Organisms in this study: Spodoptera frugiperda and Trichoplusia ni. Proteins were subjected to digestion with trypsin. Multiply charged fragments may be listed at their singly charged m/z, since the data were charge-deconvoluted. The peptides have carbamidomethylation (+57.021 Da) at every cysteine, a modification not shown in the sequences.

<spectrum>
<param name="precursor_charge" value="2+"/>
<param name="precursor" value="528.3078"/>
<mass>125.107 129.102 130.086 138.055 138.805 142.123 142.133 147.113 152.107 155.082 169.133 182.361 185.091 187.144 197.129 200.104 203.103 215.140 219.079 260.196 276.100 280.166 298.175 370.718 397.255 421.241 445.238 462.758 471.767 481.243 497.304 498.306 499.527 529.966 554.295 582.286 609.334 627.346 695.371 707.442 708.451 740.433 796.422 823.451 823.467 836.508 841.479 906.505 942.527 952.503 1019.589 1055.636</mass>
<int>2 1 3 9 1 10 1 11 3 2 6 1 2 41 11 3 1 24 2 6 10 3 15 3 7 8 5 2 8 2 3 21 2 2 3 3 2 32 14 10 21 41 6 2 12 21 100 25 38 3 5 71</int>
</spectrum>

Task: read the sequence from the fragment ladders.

With m/z 528.3078 and charge 2+, the precursor has a neutral mass of 1054.601 Da.

y ladder as read from the C-terminus, with water plus a proton (19.018) as the base:
y1 147.113: +128.095 = K
y2 260.196: +113.083 = L/I
y3 397.255: +137.059 = H
y4 498.306: +101.051 = T
y5 627.346: +129.040 = E
y6 740.433: +113.087 = L/I
y7 841.479: +101.046 = T
y8 942.527: +101.048 = T
Delta mass, final y ion to intact peptide (MH+): 113.08 = L/I

b ladder as read from the N-terminus, with a proton (1.007) as the base:
b2 215.140: +214.133 = a gap, perhaps L/I + T
b(n) 796.422: +581.282 = residues not identified by this step
Subtracting water and the last b ion from MH+: 241.18 = a gap, perhaps K + L/I

The matched peptide reads LTTLETHLK and has a calculated mass of 1054.602 Da. The steps do not tell L from I, so the letters chosen there are not shown by the ladders.

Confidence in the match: 99%
Peaks accounted for:
147.113 → y1
260.196 → y2
397.255 → y3
498.306 → y4
627.346 → y5
740.433 → y6
370.718 → y6 2+
841.479 → y7
421.241 → y7 2+
942.527 → y8
471.767 → y8 2+
215.140 → b2
796.422 → b7
129.102 → y1-H2O
130.086 → y1-NH3
609.334 → y5-H2O
823.467 → y7-H2O
462.758 → y8-H2O 2+
197.129 → b2-H2O
298.175 → b3-H2O
187.144 → a2
185.091 → internal-TT-H2O
203.103 → internal-TT
481.243 → internal-LETH